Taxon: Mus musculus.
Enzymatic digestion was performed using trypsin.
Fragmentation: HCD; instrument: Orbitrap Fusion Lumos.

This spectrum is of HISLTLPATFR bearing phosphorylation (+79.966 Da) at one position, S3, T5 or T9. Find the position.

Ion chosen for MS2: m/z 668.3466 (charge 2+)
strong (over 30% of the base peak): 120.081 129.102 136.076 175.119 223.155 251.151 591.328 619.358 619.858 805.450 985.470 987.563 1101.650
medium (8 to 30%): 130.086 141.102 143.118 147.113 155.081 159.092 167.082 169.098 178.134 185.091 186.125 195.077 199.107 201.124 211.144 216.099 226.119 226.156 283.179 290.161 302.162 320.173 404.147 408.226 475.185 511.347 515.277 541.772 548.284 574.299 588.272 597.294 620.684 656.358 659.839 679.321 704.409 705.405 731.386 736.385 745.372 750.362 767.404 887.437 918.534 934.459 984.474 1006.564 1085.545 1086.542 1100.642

Assigned site S3: HIS[+79.9663]LTLPATFR. Checked against y7 at 805.450 and y8 at 918.534: S3 fits, no fit for T5. Ion evidence (y5 at 591.328, y7 at 805.450 and y8 at 918.534) fits S3, not T9.

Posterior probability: 99%
Identified fragments: Imm-F 120.08, internal PA-28 141.10, internal PA 169.10, y1 175.12, internal LP 211.14, a2 223.16, b2 251.15, b3-98 320.17, y5-17 574.30, y5 591.33, p-98(2+) 619.36, p-17(2+) 659.84, y6 704.41, b6 745.37, y7 805.45, y8 918.53, y9-98 987.56, y9 1085.55, y10-98 1100.64, y10-98 M+1 1101.65